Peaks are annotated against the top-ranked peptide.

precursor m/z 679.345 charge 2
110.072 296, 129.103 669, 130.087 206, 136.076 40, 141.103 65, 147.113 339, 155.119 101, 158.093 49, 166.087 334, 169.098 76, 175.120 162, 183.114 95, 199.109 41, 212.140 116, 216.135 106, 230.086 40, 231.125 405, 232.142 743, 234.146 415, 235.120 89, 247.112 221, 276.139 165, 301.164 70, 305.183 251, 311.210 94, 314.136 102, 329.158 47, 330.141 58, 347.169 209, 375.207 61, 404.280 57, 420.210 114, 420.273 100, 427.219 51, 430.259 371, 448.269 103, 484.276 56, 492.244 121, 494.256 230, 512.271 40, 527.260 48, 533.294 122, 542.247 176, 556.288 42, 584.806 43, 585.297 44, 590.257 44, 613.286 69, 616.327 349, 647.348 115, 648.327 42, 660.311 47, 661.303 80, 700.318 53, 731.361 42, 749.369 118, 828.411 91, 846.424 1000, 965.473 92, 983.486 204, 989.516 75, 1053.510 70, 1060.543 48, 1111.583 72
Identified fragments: [(147.11, "y1"), (234.15, "y2"), (305.18, "y3"), (420.21, "y4"), (533.29, "y5"), (648.33, "y6"), (749.37, "y7"), (846.42, "y8"), (983.49, "y9"), (492.24, "y9++"), (1111.58, "y10"), (556.29, "y10++"), (247.11, "b2"), (375.21, "b3"), (512.27, "b4"), (1053.51, "b9"), (527.26, "b9++"), (129.10, "y1-H2O"), (130.09, "y1-NH3"), (216.14, "y2-H2O"), (731.36, "y7-H2O"), (828.41, "y8-H2O"), (965.47, "y9-H2O"), (183.11, "b2-CH4SO"), (311.21, "b3-CH4SO"), (448.27, "b4-CH4SO"), (494.26, "b4-H2O"), (1060.54, "b10-CH4SO"), (647.35, "precursor-CH4SO++"), (199.11, "PT internal"), (235.12, "HP internal"), (276.14, "M[Oxidation]K internal"), (314.14, "PTD internal"), (427.22, "PTDL internal"), (542.25, "PTDLD internal"), (613.29, "PTDLDA internal"), (110.07, "H immonium")]
Top candidate: VM[Oxidation]KHPTDLDASK
Match probability: 0.99
Modifications: oxidation on M2
Molecular formula: C57H96N16O20S
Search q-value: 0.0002
Order not fixed by the main ion series: V1-M2

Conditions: Experimental condition: organism: human gut metagenome; material: feces; clinical group: healthy. Proteins were digested with trypsin. MS/MS on orbitrap, fragmentation by HCD.